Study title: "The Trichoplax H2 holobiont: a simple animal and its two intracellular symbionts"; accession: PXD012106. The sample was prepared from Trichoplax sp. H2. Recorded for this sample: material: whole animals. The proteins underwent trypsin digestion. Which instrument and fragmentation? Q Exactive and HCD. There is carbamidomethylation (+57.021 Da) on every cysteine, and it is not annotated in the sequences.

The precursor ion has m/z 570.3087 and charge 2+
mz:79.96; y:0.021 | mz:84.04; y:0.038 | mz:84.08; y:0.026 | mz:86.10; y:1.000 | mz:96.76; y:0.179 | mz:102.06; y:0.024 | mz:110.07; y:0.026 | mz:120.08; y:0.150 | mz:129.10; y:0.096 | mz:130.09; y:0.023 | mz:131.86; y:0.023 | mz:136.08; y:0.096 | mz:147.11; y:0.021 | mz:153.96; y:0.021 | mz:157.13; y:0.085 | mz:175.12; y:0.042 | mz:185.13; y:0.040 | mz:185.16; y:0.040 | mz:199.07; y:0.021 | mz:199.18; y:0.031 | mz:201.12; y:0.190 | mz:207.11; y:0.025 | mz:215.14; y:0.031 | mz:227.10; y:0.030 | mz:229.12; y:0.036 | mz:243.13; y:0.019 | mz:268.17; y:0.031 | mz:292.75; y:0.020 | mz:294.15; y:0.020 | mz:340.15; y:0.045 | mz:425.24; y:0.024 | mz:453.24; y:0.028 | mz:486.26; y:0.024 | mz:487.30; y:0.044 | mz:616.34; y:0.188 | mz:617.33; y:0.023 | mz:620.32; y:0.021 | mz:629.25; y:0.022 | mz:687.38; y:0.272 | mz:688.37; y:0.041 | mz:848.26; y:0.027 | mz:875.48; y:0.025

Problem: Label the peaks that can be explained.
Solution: 175.12 [y1 +R], 487.30 [y4 +QLA], 616.34 [y5 +E], 687.38 [y6 +A], 340.15 [b3 +[-17.0265]-QDL], 453.24 [b4 +L], 84.04 [a1], 199.07 [a2], 157.13 [internal LA-28], 185.13 [internal LA], 201.12 [internal DL-28], 229.12 [internal DL], 86.10 [immonium L/I], 102.06 [immonium E]

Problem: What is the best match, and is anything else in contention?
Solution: [-17.0265]-QDLLAEQLAR (prob. 90%)

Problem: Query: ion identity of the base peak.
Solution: The m/z 86.10 peak is immonium L/I, meaning the immonium ion of leucine or isoleucine.

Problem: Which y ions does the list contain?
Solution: y1, y4, y5 and y6.

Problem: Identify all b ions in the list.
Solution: b3 and b4.